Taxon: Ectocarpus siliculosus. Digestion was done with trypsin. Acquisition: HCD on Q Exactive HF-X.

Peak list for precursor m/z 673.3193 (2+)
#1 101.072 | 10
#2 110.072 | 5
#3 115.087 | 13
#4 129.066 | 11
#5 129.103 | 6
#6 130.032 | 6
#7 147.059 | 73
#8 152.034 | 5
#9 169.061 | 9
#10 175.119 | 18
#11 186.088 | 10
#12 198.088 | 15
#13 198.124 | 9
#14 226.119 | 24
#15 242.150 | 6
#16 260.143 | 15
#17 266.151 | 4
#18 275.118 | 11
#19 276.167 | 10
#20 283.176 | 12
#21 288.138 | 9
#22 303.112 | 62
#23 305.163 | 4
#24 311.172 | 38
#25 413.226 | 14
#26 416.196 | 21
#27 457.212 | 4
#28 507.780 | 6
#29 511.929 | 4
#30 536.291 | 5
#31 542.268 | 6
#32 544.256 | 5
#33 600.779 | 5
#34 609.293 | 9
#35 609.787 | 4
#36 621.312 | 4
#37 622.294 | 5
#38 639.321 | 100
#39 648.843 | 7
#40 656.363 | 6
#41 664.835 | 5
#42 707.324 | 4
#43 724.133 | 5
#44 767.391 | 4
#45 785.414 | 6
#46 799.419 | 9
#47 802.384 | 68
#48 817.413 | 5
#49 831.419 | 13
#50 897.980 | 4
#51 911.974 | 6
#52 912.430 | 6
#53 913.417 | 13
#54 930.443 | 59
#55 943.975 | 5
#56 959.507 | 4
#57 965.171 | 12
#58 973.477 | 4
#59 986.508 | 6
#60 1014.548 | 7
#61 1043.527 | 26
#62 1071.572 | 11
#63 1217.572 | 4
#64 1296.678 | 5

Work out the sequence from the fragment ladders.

Given a precursor m/z of 673.3193 and a charge of 2+, the neutral mass equals 1344.624 Da.

The y ions, taken from the C-terminus, build up from water plus a proton (19.018):
y1 175.119: +156.101 = R
y2 276.167: +101.048 = T
y3 413.226: +137.059 = H
y4 542.268: +129.042 = E
y5 639.321: +97.053 = P
y6 802.384: +163.063 = Y
y7 930.443: +128.059 = Q
y8 1043.527: +113.084 = L/I
y ion 1217.572: +174.045 = perhaps S + S
Mass difference, last y ion to MH+: 128.06 = a gap (could be Q, or A + G, in either order)

b ions: N-terminus first, starting mass one proton (1.007):
b ion 129.066: +128.059 = a gap (could be Q, or A + G, in either order)
b ion 303.112: +174.046 = perhaps S + S
b ion 416.196: +113.084 = L/I
b ion 544.256: +128.060 = Q
b ion 707.324: +163.068 = Y

What the steps support is (128.059 Da)(174.046 Da)LQYPEHTR; they leave the rest open. L = Leu or Ile.

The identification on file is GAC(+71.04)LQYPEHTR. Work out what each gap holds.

The gap of 128.059 is GA, calculated 128.059.
The gap of 174.046 is C(+71.04), calculated 174.046.
Peptide mass: 1344.624 Da (calculated).

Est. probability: 90%
What each peak is:
639.32,y5
802.38,y6
303.11,b3
930.44,y7
1043.53,y8
416.20,b4
175.12,y1
260.14,C(+71.04)L-CO internal
413.23,y3
913.42,y7-NH3
129.07,b2
275.12,a3
101.07,a2
276.17,y2
609.29,y9^2+
288.14,C(+71.04)L internal
242.15,LQ internal
912.43,y7-H2O
542.27,y4
544.26,b5
110.07,imm H
600.78,y9-NH3^2+
622.29,y5-NH3
457.21,y7-NH3^2+
707.32,b6
1217.57,y9
621.31,y5-H2O